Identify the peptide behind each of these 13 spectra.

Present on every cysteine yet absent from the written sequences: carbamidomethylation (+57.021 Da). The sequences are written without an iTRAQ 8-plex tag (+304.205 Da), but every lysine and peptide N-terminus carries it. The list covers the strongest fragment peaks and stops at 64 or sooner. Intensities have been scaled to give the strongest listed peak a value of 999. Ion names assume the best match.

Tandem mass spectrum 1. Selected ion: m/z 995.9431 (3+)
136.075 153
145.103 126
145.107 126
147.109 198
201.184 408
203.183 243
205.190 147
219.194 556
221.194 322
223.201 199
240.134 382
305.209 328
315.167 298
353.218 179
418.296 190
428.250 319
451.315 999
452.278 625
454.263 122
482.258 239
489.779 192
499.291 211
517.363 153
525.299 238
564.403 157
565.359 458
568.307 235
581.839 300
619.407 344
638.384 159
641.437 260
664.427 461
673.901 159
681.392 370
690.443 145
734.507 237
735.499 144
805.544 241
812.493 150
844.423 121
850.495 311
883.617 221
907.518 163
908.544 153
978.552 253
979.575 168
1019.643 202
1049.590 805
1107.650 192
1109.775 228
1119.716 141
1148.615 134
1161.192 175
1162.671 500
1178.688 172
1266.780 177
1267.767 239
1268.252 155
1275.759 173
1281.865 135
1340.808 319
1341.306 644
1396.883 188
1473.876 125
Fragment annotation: y1 451.32 | y2 883.62 | y4 1109.78 | y6 1281.87 | y6^2+ 641.44 | y7 1396.88 | y17^2+ 1161.19 | b1 452.28 | b2 565.36 | b3 664.43 | b5 850.50 | b6 907.52 | b7 978.55 | b8 1049.59 | b9 1162.67 | b10 1275.76 | y7-NH3^2+ 690.44 | intact tag 305.21
Plausible peptides:
* FLVADGAAILAELDTALLKK picked at isotope +1 - 99%
Modified residues: only the fixed ones
Monoisotopic mass: 2983.8090 Da
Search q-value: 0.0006

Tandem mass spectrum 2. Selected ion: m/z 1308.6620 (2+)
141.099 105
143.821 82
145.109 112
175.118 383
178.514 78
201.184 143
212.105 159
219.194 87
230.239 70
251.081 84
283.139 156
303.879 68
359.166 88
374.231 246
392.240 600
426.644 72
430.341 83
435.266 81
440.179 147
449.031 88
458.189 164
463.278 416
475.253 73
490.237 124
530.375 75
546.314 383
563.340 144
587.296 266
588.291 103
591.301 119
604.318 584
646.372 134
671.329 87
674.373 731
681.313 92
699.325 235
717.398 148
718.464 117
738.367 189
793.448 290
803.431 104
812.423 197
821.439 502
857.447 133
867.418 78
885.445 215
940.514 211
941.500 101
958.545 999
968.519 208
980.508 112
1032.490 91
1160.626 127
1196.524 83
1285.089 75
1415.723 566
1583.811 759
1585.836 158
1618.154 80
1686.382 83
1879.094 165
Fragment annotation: y1 175.12 | y5 604.32 | y6 717.40 | y8 958.55 | y10 1160.63 | y13 1415.72 | y15 1583.81 | b1 392.24 | b2 463.28 | b4 738.37 | b5 885.45 | y4-NH3 490.24 | y5-NH3 587.30 | y16-NH3^2+ 857.45 | b3-CH4SO 546.31 | b4-CH4SO 674.37 | b5-CH4SO 821.44 | b5-H2O 867.42 | int PNA 283.14 | int PGTSD 458.19
Plausible peptides:
* SAM[+15.9949]QFFPAPGTSDLQLPNAFR picked at isotope +1 - 99%
Modified residues: oxidation on M3
Monoisotopic mass: 2614.3157 Da
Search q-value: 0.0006

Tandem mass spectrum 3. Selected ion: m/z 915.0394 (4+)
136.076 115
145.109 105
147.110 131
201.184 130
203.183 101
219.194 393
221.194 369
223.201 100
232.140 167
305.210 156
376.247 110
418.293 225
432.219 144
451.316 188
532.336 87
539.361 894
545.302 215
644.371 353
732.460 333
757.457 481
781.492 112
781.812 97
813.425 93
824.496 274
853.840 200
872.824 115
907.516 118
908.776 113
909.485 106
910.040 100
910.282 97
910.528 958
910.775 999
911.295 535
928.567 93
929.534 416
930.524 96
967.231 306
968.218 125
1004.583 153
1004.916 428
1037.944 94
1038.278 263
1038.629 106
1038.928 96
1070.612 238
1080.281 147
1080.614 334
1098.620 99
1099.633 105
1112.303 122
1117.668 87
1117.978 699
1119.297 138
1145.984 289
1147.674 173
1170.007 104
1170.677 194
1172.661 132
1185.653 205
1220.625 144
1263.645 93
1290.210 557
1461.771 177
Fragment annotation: y2 232.14 | y4 432.22 | y5 545.30 | y6 644.37 | y7 757.46 | y11 1098.62 | y12 1185.65 | y14 1461.77 | y17^2+ 1070.61 | y21^2+ 1290.21 | y22^3+ 1004.58 | y24^3+ 1080.28 | b1 418.29 | b2 532.34 | b4^2+ 539.36 | b11^3+ 732.46 | b12^3+ 781.49 | b13^3+ 824.50 | b16^3+ 910.53 | b17^3+ 929.53 | b18^3+ 967.23 | b19^3+ 1004.92 | b20^3+ 1037.94 | y11-H2O 1080.61 | prec-H2O^4+ 910.28 | intact tag 305.21 | b20^3+ M+1 1038.28 | y11 M+1 1099.63
Plausible peptides:
* INIKPQVDKFVFESGNGIIVLAEGR picked at isotope +1 - 98%
Modified residues: only the fixed ones
Monoisotopic mass: 3655.1229 Da
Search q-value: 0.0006

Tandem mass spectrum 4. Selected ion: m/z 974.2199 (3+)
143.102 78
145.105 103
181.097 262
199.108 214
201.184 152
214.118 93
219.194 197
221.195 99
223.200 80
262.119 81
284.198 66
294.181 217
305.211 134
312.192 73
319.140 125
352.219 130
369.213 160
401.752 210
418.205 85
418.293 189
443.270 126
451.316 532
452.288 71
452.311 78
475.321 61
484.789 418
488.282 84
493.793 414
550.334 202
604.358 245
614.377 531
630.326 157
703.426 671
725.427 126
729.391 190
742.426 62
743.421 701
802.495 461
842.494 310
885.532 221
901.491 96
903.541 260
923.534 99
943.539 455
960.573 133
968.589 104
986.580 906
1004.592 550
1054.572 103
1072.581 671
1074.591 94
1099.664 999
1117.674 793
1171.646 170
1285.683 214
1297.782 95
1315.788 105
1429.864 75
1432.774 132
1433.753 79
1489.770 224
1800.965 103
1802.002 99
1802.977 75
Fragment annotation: y1 451.32 | y2 614.38 | y3 743.42 | y4 842.49 | y5 943.54 | y6 1072.58 | y7 1171.65 | y8 1285.68 | y9 1432.77 | y10 1489.77 | y13 1800.97 | b1 418.29 | b2 475.32 | b3 604.36 | b4 703.43 | b5 802.50 | b6 903.54 | b7 1004.59 | b8 1117.67 | b10 1315.79 | y6-H2O 1054.57 | b6-H2O 885.53 | b7-H2O 986.58 | b8-H2O 1099.66 | int PT-H2O 181.10 | int PT 199.11 | int NV 214.12 | int FN 262.12 | int TIP-H2O 294.18 | int TIP 312.19 | int GFN 319.14 | int PTIG 369.21 | int GFNV 418.21 | int PTIGFN 630.33 | intact tag 305.21
Plausible peptides:
* LGEVVTTIPTIGFNVETVEYK picked at isotope +3 - 99%
Modified residues: only the fixed ones
Monoisotopic mass: 2916.6309 Da
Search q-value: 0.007

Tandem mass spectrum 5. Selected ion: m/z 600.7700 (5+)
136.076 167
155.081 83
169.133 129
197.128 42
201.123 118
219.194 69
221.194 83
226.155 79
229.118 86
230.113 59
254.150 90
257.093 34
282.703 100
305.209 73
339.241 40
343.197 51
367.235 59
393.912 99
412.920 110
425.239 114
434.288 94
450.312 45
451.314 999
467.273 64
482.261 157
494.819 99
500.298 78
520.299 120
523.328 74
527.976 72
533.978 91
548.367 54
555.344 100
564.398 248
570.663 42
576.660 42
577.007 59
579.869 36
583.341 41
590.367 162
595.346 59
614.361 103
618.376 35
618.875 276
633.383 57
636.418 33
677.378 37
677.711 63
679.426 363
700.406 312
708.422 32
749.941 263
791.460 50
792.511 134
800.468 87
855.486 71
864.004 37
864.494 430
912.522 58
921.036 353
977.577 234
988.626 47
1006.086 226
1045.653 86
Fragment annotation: y1 451.31 | y2 564.40 | y2^2+ 282.70 | y3 679.43 | y4 792.51 | y6 988.63 | y6^2+ 494.82 | y7 1045.65 | y7^2+ 523.33 | y8^2+ 579.87 | y9^2+ 636.42 | b2 520.30 | b3 633.38 | b5^2+ 590.37 | b6^2+ 618.88 | b7^2+ 700.41 | b8^2+ 749.94 | b9^2+ 800.47 | b10^2+ 864.49 | b11^2+ 921.04 | b12^2+ 977.58 | b13^2+ 1006.09 | y1-NH3 434.29 | b9-H2O^2+ 791.46 | b10-H2O^2+ 855.49 | b11-NH3^2+ 912.52 | int GP 155.08 | int PV-CO 169.13 | int PV 197.13 | int VT 201.12 | int LD 229.12 | int TQ 230.11 | int GPV 254.15 | int TQI 343.20 | int PVLD 425.24 | imm(Y) 136.08 | intact tag 305.21
Plausible peptides:
* TNLNKGYVTQIIGPVLDIK picked at isotope +1 - 99%
Modified residues: only the fixed ones
Monoisotopic mass: 2997.7995 Da
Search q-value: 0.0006

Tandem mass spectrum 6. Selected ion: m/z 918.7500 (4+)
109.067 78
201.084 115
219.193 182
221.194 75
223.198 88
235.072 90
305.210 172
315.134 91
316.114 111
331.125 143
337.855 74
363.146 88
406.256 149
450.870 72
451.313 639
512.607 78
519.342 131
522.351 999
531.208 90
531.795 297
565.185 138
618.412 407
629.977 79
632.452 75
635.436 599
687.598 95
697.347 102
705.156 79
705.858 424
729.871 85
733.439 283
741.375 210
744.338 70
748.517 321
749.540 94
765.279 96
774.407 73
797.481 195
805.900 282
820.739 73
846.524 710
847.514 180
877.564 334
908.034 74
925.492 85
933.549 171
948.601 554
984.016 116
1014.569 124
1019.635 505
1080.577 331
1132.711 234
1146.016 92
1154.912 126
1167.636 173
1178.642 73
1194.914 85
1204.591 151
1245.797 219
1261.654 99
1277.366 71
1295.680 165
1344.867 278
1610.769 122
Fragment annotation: y1 451.31 | y2 522.35 | y3 635.44 | y4 748.52 | y5 877.56 | y6 948.60 | y7 1019.64 | y8 1132.71 | y9 1245.80 | y10 1344.87 | b1 406.26 | b2 519.34 | b3 618.41 | b4 733.44 | b5 846.52 | b6 933.55 | b7 1080.58 | b8 1167.64 | b9 1295.68 | b12 1610.77 | int AE 201.08 | int SM[+15.9949] 235.07 | int DAE 316.11 | int SQD 331.13 | intact tag 305.21
Plausible peptides:
* TLVDISM[+15.9949]SQDAEVGDGTTSVVLLAAEILAK picked at isotope +1 - 99%
Modified residues: oxidation on M7
Monoisotopic mass: 3669.9848 Da
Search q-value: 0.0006

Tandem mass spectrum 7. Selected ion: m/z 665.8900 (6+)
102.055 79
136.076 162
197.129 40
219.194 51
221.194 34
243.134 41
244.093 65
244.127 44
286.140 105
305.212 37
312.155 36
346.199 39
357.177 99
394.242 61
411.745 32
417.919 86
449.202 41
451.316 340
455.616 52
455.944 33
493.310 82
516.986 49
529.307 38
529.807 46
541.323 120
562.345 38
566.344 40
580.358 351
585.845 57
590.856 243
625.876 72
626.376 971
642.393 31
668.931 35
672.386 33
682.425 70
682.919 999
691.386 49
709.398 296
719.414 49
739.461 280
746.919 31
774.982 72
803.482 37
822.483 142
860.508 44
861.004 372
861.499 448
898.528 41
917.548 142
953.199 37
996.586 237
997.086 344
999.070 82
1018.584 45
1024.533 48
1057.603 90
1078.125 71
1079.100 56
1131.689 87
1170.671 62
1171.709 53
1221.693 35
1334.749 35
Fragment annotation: y1 451.32 | y2 580.36 | y3 709.40 | y4 822.48 | y4^2+ 411.75 | y7 1131.69 | y7^2+ 566.34 | y13^2+ 898.53 | y15^2+ 996.59 | y16^2+ 1078.13 | b5^2+ 541.32 | b6^2+ 590.86 | b7^2+ 626.38 | b8^2+ 682.92 | b9^2+ 739.46 | b10^2+ 774.98 | b11^2+ 803.48 | b12^2+ 861.00 | b13^2+ 917.55 | b14^2+ 999.07 | b22^3+ 953.20 | b24^3+ 1018.58 | y2-H2O 562.35 | y3-H2O 691.39 | y3-H2O^2+ 346.20 | int PV 197.13 | int LE 243.13 | int AGD 244.09 | int GDI 286.14 | int PVD 312.16 | int LAGD 357.18 | int GDIY 449.20 | imm(E) 102.06 | imm(Y) 136.08 | intact tag 305.21 | b12^2+ M+1 861.50 | y15^2+ M+1 997.09
Plausible peptides:
* KGETGVAILAGDIYPVDVISHLPVLLEEK picked at isotope +2 - 99%
Modified residues: only the fixed ones
Monoisotopic mass: 3987.3064 Da
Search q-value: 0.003

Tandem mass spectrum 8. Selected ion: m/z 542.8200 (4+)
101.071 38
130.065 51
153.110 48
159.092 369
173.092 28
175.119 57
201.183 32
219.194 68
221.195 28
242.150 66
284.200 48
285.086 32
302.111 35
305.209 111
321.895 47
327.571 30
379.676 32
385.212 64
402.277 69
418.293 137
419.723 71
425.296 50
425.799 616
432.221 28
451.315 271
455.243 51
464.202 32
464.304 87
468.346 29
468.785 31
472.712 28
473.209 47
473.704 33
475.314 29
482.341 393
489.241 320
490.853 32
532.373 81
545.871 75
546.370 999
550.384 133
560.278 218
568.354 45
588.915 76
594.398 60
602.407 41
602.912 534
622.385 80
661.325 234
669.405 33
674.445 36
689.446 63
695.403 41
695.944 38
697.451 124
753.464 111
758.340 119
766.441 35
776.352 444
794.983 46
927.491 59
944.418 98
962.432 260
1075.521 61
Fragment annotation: y1 175.12 | y3 432.22 | y4 489.24 | y5 560.28 | y6 661.33 | y7 776.35 | y8 962.43 | y9 1075.52 | b1 418.29 | b2^2+ 425.80 | b3^2+ 482.34 | b4^2+ 546.37 | b5^2+ 602.91 | b6^2+ 695.94 | b7^2+ 753.46 | y7-H2O 758.34 | y7-H2O^2+ 379.68 | y8-H2O 944.42 | y8-H2O^2+ 472.71 | y8-NH3^2+ 473.21 | b5-NH3^2+ 594.40 | b8-H2O^2+ 794.98 | int TA 173.09 | int LQ 242.15 | int WD 302.11 | int KLQ 674.45 | imm(Q) 101.07 | imm(W) 159.09
Plausible peptides:
* IKLQIWDTAGQER picked at isotope +2 - 99%
Modified residues: only the fixed ones
Monoisotopic mass: 2165.2418 Da
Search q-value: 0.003

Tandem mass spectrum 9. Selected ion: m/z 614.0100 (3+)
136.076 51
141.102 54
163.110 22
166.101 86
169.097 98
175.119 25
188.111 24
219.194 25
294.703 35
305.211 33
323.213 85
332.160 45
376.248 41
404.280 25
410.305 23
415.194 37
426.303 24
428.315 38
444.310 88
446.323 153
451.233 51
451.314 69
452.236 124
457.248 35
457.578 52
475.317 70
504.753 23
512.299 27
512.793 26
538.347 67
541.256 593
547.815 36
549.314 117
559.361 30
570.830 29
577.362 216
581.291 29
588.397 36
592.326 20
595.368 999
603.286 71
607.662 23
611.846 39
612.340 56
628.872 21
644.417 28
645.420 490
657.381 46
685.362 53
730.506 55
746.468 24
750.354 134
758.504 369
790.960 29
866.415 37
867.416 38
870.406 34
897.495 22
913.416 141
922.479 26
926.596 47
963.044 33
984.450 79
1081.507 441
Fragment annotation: y1 175.12 | y5 603.29 | y6 750.35 | y7 913.42 | y8 984.45 | y9 1081.51 | y9^2+ 541.26 | b1 376.25 | b2 475.32 | b3 588.40 | b4 645.42 | b5 758.50 | b7 926.60 | prec-H2O^3+ 607.66 | int PA-CO 141.10 | int PA 169.10 | int PAY 332.16 | imm(Y) 136.08 | intact tag 305.21
Plausible peptides:
* AVLGIPAYFNDAQR picked at isotope +1 - 99%
Modified residues: only the fixed ones
Monoisotopic mass: 1837.9993 Da
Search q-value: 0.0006

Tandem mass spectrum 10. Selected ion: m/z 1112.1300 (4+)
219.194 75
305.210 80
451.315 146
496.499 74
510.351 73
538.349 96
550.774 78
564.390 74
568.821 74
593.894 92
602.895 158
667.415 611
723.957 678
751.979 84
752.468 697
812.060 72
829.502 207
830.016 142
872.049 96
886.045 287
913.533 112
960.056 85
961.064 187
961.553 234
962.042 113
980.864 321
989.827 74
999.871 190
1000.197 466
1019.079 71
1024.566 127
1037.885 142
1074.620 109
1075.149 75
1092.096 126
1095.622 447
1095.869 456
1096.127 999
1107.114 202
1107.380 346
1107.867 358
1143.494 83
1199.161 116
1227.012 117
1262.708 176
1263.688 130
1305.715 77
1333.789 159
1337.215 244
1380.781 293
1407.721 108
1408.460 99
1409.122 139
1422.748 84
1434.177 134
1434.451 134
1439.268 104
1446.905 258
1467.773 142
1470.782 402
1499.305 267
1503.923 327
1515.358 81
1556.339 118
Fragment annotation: y1 451.32 | y2 538.35 | y5 913.53 | y14^2+ 961.06 | y16^2+ 1092.10 | y18^2+ 1199.16 | y19^2+ 1263.69 | y20^2+ 1337.22 | y23^2+ 1470.78 | y23^3+ 980.86 | y24^2+ 1499.31 | y24^3+ 999.87 | b6^2+ 602.90 | b7^2+ 667.42 | b8 1446.91 | b8^2+ 723.96 | b9 1503.92 | b9^2+ 752.47 | b11^2+ 829.50 | b12^2+ 886.05 | b15^2+ 1074.62 | b6-H2O^2+ 593.89 | prec-CH4SO^4+ 1095.62 | prec-H2O^4+ 1107.11 | prec-NH3^4+ 1107.38 | intact tag 305.21 | y24^3+ M+1 1000.20 | prec-CH4SO^4+ M+1 1095.87 | prec-CH4SO^4+ M+2 1096.13
Plausible peptides:
* KAPLSVELGPGIM[+15.9949]ETIFDGIQRPLETIFVESK picked at isotope +2 - 90%
Modified residues: oxidation on M13
Monoisotopic mass: 4442.4903 Da
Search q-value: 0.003

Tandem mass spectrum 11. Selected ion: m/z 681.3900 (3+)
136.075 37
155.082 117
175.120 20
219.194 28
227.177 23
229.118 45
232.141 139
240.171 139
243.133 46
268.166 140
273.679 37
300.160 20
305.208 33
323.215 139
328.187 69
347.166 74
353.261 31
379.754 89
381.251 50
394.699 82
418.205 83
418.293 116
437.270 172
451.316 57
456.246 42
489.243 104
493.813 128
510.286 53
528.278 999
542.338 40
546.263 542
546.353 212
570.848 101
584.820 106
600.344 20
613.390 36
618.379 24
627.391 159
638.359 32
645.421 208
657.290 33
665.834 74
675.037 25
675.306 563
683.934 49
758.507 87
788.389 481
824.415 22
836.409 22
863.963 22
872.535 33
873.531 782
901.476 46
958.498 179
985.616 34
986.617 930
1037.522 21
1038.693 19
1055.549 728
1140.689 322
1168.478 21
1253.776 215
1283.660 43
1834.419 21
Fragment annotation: y1 175.12 | y2 232.14 | y3 347.17 | y4 418.21 | y5 489.24 | y6 546.26 | y7 675.31 | y8 788.39 | y8^2+ 394.70 | y9 901.48 | y10 958.50 | y11 1055.55 | y11^2+ 528.28 | y12^2+ 584.82 | y13 1283.66 | b1 418.29 | b2 546.35 | b3 645.42 | b4 758.51 | b5 873.53 | b6 986.62 | b8 1140.69 | b9 1253.78 | y7-H2O 657.29 | int PG 155.08 | int II 227.18 | int LD 229.12 | int IE 243.13 | int LPG 268.17 | int VLD 328.19 | int LPGI 381.25 | int QVLD 456.25
Plausible peptides:
* IQVLDLPGIIEGAADGR picked at isotope +1 - 99%
Modified residues: only the fixed ones
Monoisotopic mass: 2040.1522 Da
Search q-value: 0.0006

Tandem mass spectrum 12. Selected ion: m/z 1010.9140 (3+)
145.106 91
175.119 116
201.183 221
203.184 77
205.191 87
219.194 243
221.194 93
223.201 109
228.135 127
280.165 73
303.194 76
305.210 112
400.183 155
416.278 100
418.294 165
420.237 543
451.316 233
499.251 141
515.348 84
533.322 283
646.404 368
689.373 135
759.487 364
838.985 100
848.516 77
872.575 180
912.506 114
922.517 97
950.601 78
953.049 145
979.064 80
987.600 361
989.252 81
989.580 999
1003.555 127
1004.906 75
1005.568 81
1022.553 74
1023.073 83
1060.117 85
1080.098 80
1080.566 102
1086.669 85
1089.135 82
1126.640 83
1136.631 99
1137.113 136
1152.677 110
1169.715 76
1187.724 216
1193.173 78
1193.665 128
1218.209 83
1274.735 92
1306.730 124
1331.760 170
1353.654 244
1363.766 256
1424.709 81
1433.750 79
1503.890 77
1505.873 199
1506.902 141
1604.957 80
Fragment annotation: y1 451.32 | y6 912.51 | y8 1126.64 | y11 1433.75 | y15^2+ 922.52 | y17^2+ 1022.55 | y18^2+ 1080.10 | y19^2+ 1136.63 | y20^2+ 1193.17 | b1 420.24 | b2 533.32 | b3 646.40 | b4 759.49 | b5 872.58 | b6 987.60 | b7 1086.67 | b8 1187.72 | y6-CH4SO 848.52 | b8-H2O 1169.72 | prec-CH4SO^3+ 989.58 | prec-H2O^3+ 1004.91 | int LGG 228.14 | intact tag 305.21 | y20^2+ M+1 1193.67
Plausible peptides:
* DILLLDVTPLSLGVETLGGVM[+15.9949]TK, carrying a sodium ion in place of a proton (+21.982 Da) at an undetermined site - 90%

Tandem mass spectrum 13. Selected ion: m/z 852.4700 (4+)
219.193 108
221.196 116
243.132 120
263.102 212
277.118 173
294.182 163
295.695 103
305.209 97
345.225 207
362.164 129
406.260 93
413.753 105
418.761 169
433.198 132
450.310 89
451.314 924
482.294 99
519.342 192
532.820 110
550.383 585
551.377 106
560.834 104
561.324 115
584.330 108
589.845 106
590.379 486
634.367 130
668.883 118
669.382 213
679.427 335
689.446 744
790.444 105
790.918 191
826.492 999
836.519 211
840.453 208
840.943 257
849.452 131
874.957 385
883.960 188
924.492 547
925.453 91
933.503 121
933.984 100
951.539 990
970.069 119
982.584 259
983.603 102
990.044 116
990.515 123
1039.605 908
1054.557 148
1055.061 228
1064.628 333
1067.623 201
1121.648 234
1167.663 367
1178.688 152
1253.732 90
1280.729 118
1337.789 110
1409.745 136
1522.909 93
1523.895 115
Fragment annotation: y1 451.31 | y2 550.38 | y3 679.43 | y4 826.49 | y4^2+ 413.75 | y6 982.58 | y7 1039.61 | y8 1167.66 | y8^2+ 584.33 | y9 1280.73 | b1 406.26 | b2 519.34 | b3 590.38 | b4 689.45 | b5 836.52 | b6 951.54 | b7 1064.63 | b8 1121.65 | b9 1178.69 | int LE 243.13 | int FD 263.10 | int FE 277.12 | intact tag 305.21
Plausible peptides:
* TIAVFDLGGGTFDVSVLEIQGGVFEVK picked at isotope +1 - 98%
Modified residues: only the fixed ones
Monoisotopic mass: 3404.8693 Da
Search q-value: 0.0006

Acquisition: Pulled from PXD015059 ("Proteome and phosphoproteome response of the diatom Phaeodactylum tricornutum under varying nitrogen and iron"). The sample was sourced from Phaeodactylum tricornutum. Protease: trypsin. Spectrometer: LTQ Orbitrap Velos.